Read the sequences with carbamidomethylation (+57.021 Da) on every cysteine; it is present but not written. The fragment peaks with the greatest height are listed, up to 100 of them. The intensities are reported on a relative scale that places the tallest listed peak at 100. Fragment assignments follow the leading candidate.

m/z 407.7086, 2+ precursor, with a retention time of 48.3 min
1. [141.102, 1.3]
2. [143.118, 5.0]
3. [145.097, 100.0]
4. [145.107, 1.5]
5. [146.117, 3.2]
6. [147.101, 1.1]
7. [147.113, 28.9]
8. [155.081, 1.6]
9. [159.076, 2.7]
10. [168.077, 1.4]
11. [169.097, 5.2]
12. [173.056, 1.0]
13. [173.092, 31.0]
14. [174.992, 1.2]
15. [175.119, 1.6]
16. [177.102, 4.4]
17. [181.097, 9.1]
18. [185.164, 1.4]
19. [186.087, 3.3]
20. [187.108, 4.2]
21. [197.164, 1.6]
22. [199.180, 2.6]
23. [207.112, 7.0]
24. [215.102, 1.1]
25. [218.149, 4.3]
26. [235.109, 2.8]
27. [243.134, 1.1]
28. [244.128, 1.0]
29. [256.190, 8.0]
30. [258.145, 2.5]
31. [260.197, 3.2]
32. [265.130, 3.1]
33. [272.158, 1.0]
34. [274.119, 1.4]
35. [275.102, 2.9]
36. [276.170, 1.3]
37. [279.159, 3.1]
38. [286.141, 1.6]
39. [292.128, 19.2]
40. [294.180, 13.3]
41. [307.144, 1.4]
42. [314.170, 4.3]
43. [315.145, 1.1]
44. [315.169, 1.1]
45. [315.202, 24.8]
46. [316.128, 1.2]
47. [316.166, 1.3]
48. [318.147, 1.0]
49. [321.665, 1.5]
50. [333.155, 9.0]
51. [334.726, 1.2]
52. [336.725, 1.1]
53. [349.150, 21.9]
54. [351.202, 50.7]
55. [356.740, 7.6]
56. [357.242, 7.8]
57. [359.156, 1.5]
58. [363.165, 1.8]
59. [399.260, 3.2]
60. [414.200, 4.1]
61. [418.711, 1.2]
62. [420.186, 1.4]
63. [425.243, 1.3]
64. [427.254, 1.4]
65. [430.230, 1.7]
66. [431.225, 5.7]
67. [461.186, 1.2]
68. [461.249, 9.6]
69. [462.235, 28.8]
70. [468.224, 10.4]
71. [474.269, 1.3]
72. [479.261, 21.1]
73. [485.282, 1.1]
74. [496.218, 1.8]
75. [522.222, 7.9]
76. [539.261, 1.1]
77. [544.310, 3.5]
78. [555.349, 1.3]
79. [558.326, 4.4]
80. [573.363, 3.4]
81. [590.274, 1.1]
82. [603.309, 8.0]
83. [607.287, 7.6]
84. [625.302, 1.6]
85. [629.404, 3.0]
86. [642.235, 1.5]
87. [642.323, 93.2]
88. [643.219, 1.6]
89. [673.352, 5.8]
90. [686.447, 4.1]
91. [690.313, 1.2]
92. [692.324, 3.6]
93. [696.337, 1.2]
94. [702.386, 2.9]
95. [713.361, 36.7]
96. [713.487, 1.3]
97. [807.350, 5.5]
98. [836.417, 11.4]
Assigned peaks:
147.11,y1+
294.18,y2+
351.20,y3+
479.26,y4+
642.32,y5+
321.67,y5++
713.36,y6+
173.09,b2+
276.17,y2-H2O+
461.25,y4-H2O+
462.24,y4-NH3+
625.30,y5-NH3+
696.34,y6-NH3+
155.08,b2-H2O+
318.15,b3-H2O+
145.10,a2+
186.09,internal QG
207.11,internal AY-CO
235.11,internal AY
292.13,internal YQ
333.16,internal QGF
349.15,internal YQG
363.17,internal AYQ
420.19,internal AYQG
496.22,internal YQGF
Peptide candidates:
1) TAYQGFK | 99%
Calculated mass: 813.4021 Da
Precursor mass error: +0.7 ppm
Cleavages seen: 6 of 6
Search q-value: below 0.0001
Residues whose order the peaks leave open: none

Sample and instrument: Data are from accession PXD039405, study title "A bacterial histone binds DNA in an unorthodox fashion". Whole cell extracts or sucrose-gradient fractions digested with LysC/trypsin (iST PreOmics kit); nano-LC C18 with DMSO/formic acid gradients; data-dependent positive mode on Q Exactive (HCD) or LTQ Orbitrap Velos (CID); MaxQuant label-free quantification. Experimental condition: organism: Bdellovibrio bacteriovorus; material: cells; extract: whole cell extract; method: Q Exactive, HCD, 120 min gradient. Proteolysis: trypsin. The data were collected using HCD fragmentation.